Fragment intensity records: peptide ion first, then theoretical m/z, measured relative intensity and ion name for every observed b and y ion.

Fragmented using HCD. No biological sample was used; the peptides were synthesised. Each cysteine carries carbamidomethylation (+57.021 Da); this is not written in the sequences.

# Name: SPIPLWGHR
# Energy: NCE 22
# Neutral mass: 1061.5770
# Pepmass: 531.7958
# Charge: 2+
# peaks
pico m/z 175.1190, int. 0.020 y1 / pico m/z 185.0921, int. 0.140 b2 / pico m/z 298.1761, int. 0.340 b3 / pico m/z 369.1993, int. 0.040 y3 / pico m/z 383.2114, int. 0.320 y6^2+ / pico m/z 395.2289, int. 0.010 b4 / pico m/z 439.7534, int. 0.220 y7^2+ / pico m/z 488.2798, int. 0.040 y8^2+
pico m/z 508.3130, int. 0.020 b5 / pico m/z 555.2786, int. 0.050 y4 / pico m/z 668.3627, int. 0.030 y5 / pico m/z 694.3923, int. 0.010 b6 / pico m/z 765.4155, int. 1.000 y6 / pico m/z 878.4995, int. 0.050 y7 / pico m/z 888.4727, int. 0.010 b8

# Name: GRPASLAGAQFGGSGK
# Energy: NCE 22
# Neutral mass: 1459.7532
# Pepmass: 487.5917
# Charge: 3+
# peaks
pico m/z 147.1128, int. 0.065 y1 / pico m/z 276.6425, int. 0.065 y6^2+ / pico m/z 291.6715, int. 0.130 b6^2+ / pico m/z 327.1901, int. 0.500 b7^2+ / pico m/z 340.6718, int. 0.217 y7^2+ / pico m/z 348.1878, int. 0.087 y4 / pico m/z 355.7008, int. 0.413 b8^2+ / pico m/z 376.1903, int. 0.109 y8^2+
pico m/z 382.2197, int. 0.109 b4 / pico m/z 391.2194, int. 0.565 b9^2+ / pico m/z 404.7010, int. 0.152 y9^2+ / pico m/z 405.2092, int. 0.565 y5 / pico m/z 440.2196, int. 0.239 y10^2+ / pico m/z 455.2487, int. 0.348 b10^2+ / pico m/z 469.2518, int. 0.261 b5 / pico m/z 528.7829, int. 0.196 b11^2+
pico m/z 540.2776, int. 0.022 y12^2+ / pico m/z 552.2776, int. 1.000 y6 / pico m/z 557.2936, int. 0.022 b12^2+ / pico m/z 575.7962, int. 0.109 y13^2+ / pico m/z 582.3358, int. 0.696 b6 / pico m/z 624.3226, int. 0.130 y14^2+ / pico m/z 629.3204, int. 0.043 b14^2+ / pico m/z 653.3729, int. 0.543 b7
pico m/z 680.3362, int. 0.674 y7 / pico m/z 710.3944, int. 0.457 b8 / pico m/z 751.3734, int. 0.174 y8 / pico m/z 781.4315, int. 0.196 b9 / pico m/z 808.3948, int. 0.761 y9 / pico m/z 879.4319, int. 0.152 y10 / pico m/z 909.4901, int. 0.109 b10

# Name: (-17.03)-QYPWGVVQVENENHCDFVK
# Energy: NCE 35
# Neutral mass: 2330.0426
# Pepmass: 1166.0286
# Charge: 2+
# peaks
pico m/z 147.1128, int. 0.100 y1 / pico m/z 246.1812, int. 0.070 y2 / pico m/z 372.1554, int. 0.270 b3 / pico m/z 393.2496, int. 0.060 y3 / pico m/z 508.2766, int. 0.040 y4 / pico m/z 558.2347, int. 0.180 b4 / pico m/z 615.2562, int. 1.000 b5 / pico m/z 668.3073, int. 0.140 y5
pico m/z 714.3246, int. 0.220 b6 / pico m/z 805.3661, int. 0.190 y6 / pico m/z 809.3699, int. 0.030 y13^2+ / pico m/z 813.3930, int. 0.060 b7 / pico m/z 887.4149, int. 0.030 y15^2+ / pico m/z 919.4091, int. 0.130 y7 / pico m/z 1028.9810, int. 0.030 y17^2+ / pico m/z 1048.4517, int. 0.080 y8
pico m/z 1162.4946, int. 0.160 y9 / pico m/z 1291.5372, int. 0.230 y10 / pico m/z 1390.6056, int. 0.220 y11 / pico m/z 1518.6642, int. 0.100 y12 / pico m/z 1617.7325, int. 0.210 y13 / pico m/z 1773.8225, int. 0.040 y15

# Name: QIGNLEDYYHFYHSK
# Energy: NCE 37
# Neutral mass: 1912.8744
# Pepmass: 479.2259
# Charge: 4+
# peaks
pico m/z 147.1128, int. 0.705 y1 / pico m/z 234.1448, int. 1.000 y2 / pico m/z 242.1499, int. 0.386 b2 / pico m/z 299.1714, int. 0.205 b3 / pico m/z 371.2037, int. 0.705 y3 / pico m/z 409.7008, int. 0.682 y6^2+ / pico m/z 413.2143, int. 0.727 b4 / pico m/z 491.2325, int. 0.318 y7^2+
pico m/z 526.2984, int. 0.273 b5 / pico m/z 534.2671, int. 0.591 y4 / pico m/z 572.7642, int. 0.182 y8^2+ / pico m/z 630.2776, int. 0.227 y9^2+ / pico m/z 681.3355, int. 0.977 y5 / pico m/z 694.7990, int. 0.068 y10^2+ / pico m/z 818.3944, int. 0.591 y6 / pico m/z 981.4577, int. 0.136 y7

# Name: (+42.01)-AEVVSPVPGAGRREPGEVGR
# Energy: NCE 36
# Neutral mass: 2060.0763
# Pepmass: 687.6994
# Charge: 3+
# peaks
pico m/z 175.1190, int. 0.150 y1 / pico m/z 232.1404, int. 0.030 y2 / pico m/z 243.0975, int. 1.000 b2 / pico m/z 331.2088, int. 0.170 y3 / pico m/z 342.1660, int. 0.670 b3 / pico m/z 441.2344, int. 0.110 b4 / pico m/z 614.3256, int. 0.310 y6 / pico m/z 620.8289, int. 0.020 y12^2+
pico m/z 669.3553, int. 0.310 y13^2+ / pico m/z 718.8895, int. 0.050 y14^2+ / pico m/z 724.3876, int. 0.060 b7 / pico m/z 743.3682, int. 0.080 y7 / pico m/z 767.4158, int. 0.410 y15^2+ / pico m/z 810.9319, int. 0.510 y16^2+ / pico m/z 860.4661, int. 0.340 y17^2+ / pico m/z 910.0003, int. 0.050 y18^2+

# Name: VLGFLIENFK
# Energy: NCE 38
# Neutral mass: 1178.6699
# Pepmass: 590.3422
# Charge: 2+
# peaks
pico m/z 147.1128, int. 0.200 y1 / pico m/z 213.1598, int. 0.950 b2 / pico m/z 270.1812, int. 0.510 b3 / pico m/z 294.1812, int. 0.410 y2 / pico m/z 408.2242, int. 0.820 y3 / pico m/z 417.2496, int. 0.050 b4 / pico m/z 537.2667, int. 0.860 y4 / pico m/z 650.3508, int. 0.830 y5
pico m/z 763.4349, int. 0.620 y6 / pico m/z 910.5033, int. 0.140 y7 / pico m/z 967.5247, int. 1.000 y8 / pico m/z 1080.6088, int. 0.150 y9

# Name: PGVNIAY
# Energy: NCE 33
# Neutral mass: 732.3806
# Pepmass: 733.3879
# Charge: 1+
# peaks
pico m/z 155.0815, int. 0.250 b2 / pico m/z 182.0812, int. 0.020 y1 / pico m/z 253.1183, int. 0.030 y2 / pico m/z 254.1499, int. 0.310 b3 / pico m/z 368.1928, int. 1.000 b4 / pico m/z 481.2769, int. 0.490 b5 / pico m/z 552.3140, int. 0.160 b6

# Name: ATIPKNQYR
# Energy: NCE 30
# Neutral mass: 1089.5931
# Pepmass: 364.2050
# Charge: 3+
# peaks
pico m/z 173.0921, int. 0.130 b2 / pico m/z 175.1190, int. 0.090 y1 / pico m/z 338.1823, int. 0.060 y2 / pico m/z 354.6930, int. 0.180 y5^2+ / pico m/z 403.2194, int. 1.000 y6^2+ / pico m/z 459.7614, int. 0.040 y7^2+ / pico m/z 466.2408, int. 0.090 y3 / pico m/z 580.2838, int. 0.800 y4
pico m/z 708.3787, int. 0.450 y5 / pico m/z 805.4315, int. 0.370 y6

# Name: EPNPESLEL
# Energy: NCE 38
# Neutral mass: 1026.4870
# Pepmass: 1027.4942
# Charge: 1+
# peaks
pico m/z 227.1026, int. 1.000 b2 / pico m/z 261.1445, int. 0.035 y2 / pico m/z 341.1456, int. 0.263 b3 / pico m/z 438.1983, int. 0.070 b4 / pico m/z 687.3560, int. 0.053 y6

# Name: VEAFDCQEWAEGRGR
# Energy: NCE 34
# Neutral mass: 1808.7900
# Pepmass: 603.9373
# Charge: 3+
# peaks
pico m/z 175.1190, int. 0.030 y1 / pico m/z 229.1183, int. 0.370 b2 / pico m/z 232.1404, int. 0.040 y2 / pico m/z 300.1554, int. 0.070 b3 / pico m/z 416.2146, int. 0.070 y7^2+ / pico m/z 445.2630, int. 0.090 y4 / pico m/z 480.7359, int. 0.030 y8^2+ / pico m/z 544.7653, int. 0.050 y9^2+
pico m/z 624.7806, int. 0.520 y10^2+ / pico m/z 645.3427, int. 0.030 y6 / pico m/z 682.2940, int. 0.330 y11^2+ / pico m/z 755.8282, int. 0.340 y12^2+ / pico m/z 791.3468, int. 1.000 y13^2+ / pico m/z 831.4220, int. 0.040 y7 / pico m/z 855.8681, int. 0.330 y14^2+ / pico m/z 960.4646, int. 0.010 y8